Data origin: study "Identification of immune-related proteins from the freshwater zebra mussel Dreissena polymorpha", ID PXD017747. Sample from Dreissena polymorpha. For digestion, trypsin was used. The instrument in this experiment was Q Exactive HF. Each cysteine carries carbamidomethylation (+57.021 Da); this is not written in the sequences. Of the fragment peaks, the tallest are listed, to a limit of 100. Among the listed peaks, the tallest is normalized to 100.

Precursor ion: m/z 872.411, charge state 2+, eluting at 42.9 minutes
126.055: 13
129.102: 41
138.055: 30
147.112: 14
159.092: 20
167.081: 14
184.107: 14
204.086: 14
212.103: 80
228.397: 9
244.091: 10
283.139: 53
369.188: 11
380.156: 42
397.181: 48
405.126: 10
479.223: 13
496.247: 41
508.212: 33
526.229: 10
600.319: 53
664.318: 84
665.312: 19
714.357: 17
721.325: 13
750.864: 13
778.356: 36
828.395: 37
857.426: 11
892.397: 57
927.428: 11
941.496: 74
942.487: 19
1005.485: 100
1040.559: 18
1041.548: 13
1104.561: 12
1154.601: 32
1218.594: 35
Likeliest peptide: ENPNANVINNPCM(+15.99)LK
Est. probability: 99%
Molecular formula: C71H118N22O25S2
Theoretical neutral mass: 1742.8080 Da
Bonds covered: 8 of 14
Residues the ladder does not order: E1-N2, P3-A5, P11-L14
Ion assignments: [(129.102, "y(1)-H2O"), (147.112, "y(1)"), (244.091, "b(2)"), (283.139, "internal PNA"), (397.181, "internal NPNA"), (405.126, "internal PCM(+15.99)"), (496.247, "internal PNANV"), (508.212, "b(5)-H2O"), (526.229, "b(5)"), (600.319, "y(5)-CH4SO"), (664.318, "y(5)"), (714.357, "y(6)-CH4SO"), (721.325, "b(7)-H2O"), (750.864, "y(13)++"), (778.356, "y(6)"), (892.397, "y(7)"), (1005.485, "y(8)"), (1040.559, "y(9)-CH4SO"), (1104.561, "y(9)"), (1154.601, "y(10)-CH4SO"), (1218.594, "y(10)")]